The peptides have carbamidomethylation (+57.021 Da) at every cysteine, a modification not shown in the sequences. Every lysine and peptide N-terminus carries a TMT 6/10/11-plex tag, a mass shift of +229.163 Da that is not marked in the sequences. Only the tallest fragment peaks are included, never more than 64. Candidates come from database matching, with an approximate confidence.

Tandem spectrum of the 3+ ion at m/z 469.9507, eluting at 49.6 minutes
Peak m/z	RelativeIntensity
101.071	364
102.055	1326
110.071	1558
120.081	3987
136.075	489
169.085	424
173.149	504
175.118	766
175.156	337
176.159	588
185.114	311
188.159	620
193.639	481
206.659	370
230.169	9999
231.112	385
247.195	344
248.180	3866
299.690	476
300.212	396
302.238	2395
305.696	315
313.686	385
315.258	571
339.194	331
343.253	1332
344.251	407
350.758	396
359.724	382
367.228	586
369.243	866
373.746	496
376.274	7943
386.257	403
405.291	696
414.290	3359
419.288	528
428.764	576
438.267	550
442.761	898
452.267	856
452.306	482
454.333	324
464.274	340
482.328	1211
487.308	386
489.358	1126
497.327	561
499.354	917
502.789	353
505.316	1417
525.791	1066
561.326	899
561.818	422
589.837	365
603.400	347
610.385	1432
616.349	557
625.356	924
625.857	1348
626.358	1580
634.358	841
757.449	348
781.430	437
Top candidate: RLQFEEK
Reliability: 99%
Other contenders: -
Calculated mass: 1406.8287 Da
Mass error: +1.1 ppm
Bonds covered: 6 of 6
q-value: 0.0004
Precursor neutral mass: 1406.830 Da
Labelled peaks: 101.071: imm Q, 102.055: imm E, 120.081: imm F, 193.639: b1++, 230.169: whole tag, 305.696: b3-NH3++, 376.274: y1, 452.267: b5++, 464.274: precursor-NH3+++, 482.328: b2-NH3, 487.308: y2-H2O, 499.354: b2, 505.316: y2, 610.385: b3-NH3, 616.349: y3-H2O, 634.358: y3, 757.449: b4-NH3, 781.430: y4

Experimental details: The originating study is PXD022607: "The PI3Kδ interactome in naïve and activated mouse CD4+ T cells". Organism of origin: Mus musculus. Enzymatic digestion was performed using trypsin. Instrument: Q Exactive Plus (fragmentation by HCD).